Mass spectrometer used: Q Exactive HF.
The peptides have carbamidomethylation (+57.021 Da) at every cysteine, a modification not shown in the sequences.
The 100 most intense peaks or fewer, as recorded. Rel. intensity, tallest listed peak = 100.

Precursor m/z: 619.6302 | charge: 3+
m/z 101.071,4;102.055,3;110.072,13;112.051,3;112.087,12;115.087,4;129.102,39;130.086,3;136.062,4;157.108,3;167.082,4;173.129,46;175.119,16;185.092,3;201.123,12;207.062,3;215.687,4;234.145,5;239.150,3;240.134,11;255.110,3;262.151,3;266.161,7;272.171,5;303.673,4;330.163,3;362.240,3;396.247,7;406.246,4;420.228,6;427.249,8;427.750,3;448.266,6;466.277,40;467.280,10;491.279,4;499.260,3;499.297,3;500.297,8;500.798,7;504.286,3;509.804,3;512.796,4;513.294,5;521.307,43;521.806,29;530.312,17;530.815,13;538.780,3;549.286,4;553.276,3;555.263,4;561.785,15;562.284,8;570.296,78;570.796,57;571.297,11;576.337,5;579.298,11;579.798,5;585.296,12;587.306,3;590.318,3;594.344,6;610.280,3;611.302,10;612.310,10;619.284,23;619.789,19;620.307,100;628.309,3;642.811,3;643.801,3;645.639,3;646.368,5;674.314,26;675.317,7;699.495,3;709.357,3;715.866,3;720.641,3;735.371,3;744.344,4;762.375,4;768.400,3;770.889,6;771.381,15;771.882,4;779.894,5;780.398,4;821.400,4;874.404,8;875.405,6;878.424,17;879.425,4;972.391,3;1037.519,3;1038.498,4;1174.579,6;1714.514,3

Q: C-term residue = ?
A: That is lysine (K).

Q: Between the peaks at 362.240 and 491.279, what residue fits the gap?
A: The interval measures 129.039 and matches glutamate (E), residue mass 129.043.

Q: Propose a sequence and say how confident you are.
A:
- SIQKQNS[Phospho]LGSNEEKSK 0.99

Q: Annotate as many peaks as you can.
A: imm. Q (101.071) | imm. E (102.055) | y1-H2O+ (129.102) | y1-NH3+ (130.086) | a2+ (173.129) | b2+ (201.123) | y2+ (234.145) | y3+ (362.240) | y4+ (491.279) | internal QKQN (499.260) | b11-H3PO4++ (570.296) | b11-H3PO4++ M+1 (570.796) | b11-H3PO4++ M+2 (571.297) | b11-H2O++ (610.280) | y13-H3PO4++ (715.866) | b7-H3PO4+ (768.400) | y14-H3PO4++ (779.894) | y14-H3PO4++ M+1 (780.398) | y7+ (821.400) | y8+ (878.424) | y8+ M+1 (879.425) | y11-H3PO4+ (1174.579)

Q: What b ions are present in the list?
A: b2.

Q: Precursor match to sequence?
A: The deviation from the calculated m/z of 619.6298 is +0.6 ppm.

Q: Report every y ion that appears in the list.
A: y2, y3, y4, y7 and y8.